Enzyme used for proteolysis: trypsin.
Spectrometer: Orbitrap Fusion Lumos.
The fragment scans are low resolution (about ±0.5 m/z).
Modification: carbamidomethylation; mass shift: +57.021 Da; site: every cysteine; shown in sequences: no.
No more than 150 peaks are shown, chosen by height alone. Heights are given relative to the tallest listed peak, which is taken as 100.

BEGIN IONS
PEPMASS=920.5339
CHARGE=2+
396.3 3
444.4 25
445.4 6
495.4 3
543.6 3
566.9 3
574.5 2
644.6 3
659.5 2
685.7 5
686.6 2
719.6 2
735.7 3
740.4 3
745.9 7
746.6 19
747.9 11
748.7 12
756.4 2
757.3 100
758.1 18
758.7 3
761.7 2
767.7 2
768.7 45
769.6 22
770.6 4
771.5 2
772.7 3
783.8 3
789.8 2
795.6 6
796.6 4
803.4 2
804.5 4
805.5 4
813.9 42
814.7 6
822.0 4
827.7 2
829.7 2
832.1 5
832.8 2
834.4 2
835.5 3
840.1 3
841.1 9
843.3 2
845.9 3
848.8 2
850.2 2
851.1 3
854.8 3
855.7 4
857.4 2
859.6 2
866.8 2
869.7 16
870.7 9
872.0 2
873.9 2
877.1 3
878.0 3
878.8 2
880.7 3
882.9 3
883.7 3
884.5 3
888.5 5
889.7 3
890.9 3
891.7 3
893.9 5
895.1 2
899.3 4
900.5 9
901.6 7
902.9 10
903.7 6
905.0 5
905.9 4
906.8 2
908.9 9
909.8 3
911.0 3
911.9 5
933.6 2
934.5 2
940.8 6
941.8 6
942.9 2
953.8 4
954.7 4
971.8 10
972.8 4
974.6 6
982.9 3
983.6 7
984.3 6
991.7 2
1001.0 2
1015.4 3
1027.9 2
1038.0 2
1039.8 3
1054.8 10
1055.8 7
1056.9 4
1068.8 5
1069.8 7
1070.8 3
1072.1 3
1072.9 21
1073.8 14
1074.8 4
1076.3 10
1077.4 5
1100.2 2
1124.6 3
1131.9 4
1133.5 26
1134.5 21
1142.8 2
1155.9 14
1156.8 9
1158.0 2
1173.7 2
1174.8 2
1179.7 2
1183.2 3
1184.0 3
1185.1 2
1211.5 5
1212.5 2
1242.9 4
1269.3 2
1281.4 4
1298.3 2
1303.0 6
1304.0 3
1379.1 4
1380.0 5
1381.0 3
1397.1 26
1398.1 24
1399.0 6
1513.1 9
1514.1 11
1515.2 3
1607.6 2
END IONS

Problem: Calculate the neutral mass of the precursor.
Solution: 1839.053 Da = 2 × (m/z − 1.00728).

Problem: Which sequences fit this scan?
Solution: TILPLFSQATPQVPLSK
Probability: 0.99
Other contenders: none

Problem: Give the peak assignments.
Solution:
mz,ion
444.4,y4
543.6,y5
768.7,y7
869.7,y8
940.8,y9
1068.8,y10
1155.9,y11
1513.1,y14
757.3,y14^2
813.9,y15^2
685.7,b6
772.7,b7
900.5,b8
971.8,b9
1072.9,b10
1397.1,b13
883.7,b8-NH3
953.8,b9-H2O
954.7,b9-NH3
1054.8,b10-H2O
1380.0,b13-NH3
445.4,y4 M+1
686.6,b6 M+1
769.6,y7 M+1
870.7,y8 M+1
901.6,b8 M+1
972.8,b9 M+1
1073.8,b10 M+1
1156.8,y11 M+1
1381.0,b13-NH3 M+1
1398.1,b13 M+1

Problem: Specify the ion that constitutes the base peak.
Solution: m/z 757.3 corresponds to y14^2, i.e. the last 14 residues (PLFSQATPQVPLSK), charge 2+.

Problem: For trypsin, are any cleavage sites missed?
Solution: It has none.